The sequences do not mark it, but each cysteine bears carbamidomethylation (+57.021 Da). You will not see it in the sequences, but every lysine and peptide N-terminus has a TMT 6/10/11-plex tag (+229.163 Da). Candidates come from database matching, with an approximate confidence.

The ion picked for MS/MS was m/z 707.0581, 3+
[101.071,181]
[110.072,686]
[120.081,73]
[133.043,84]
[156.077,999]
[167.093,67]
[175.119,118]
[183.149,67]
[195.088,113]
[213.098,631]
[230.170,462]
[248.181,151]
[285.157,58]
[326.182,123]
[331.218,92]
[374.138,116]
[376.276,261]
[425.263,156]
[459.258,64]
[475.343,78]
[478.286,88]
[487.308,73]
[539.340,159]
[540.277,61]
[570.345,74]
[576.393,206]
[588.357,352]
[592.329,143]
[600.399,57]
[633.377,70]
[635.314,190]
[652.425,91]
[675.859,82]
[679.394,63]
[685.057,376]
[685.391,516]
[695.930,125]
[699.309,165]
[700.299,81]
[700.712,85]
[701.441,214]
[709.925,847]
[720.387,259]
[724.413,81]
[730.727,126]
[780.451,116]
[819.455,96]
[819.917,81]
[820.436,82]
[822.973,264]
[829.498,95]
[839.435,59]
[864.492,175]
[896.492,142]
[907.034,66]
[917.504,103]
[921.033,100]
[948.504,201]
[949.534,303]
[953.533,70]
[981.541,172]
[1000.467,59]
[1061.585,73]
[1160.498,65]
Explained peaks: 376.276 is y1 +K | 539.340 is y2 +Y | 652.425 is y3 +I | 101.071 is imm(Q) | 110.072 is imm(H) | 120.081 is imm(F) | 230.170 is tag ion
Top candidate: IQQEFAGPTEHIYK (about even); alternatively SSLAPRHHNNLHHGRR as its M+1 isotope (less likely)
Another sequence also explains some of the peaks.
Likely also present: SLGTIQQCCDAIDHLR [z=3] - 175.119 is y1 | 425.263 is y3 | 487.308 is b3 | 588.357 is b4 | 701.441 is b5 | 724.413 is y6 | 829.498 is b6 | 839.435 is y7

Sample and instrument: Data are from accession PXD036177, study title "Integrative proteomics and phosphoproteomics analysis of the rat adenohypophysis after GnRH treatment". The biological material was derived from Rattus norvegicus. Sample conditions: material: adenohypophysis; multiplexed conditions: negative control and GnRH (gonadorelin) treated. For digestion, trypsin was used. Fragmentation by HCD; spectra measured on Q Exactive HF.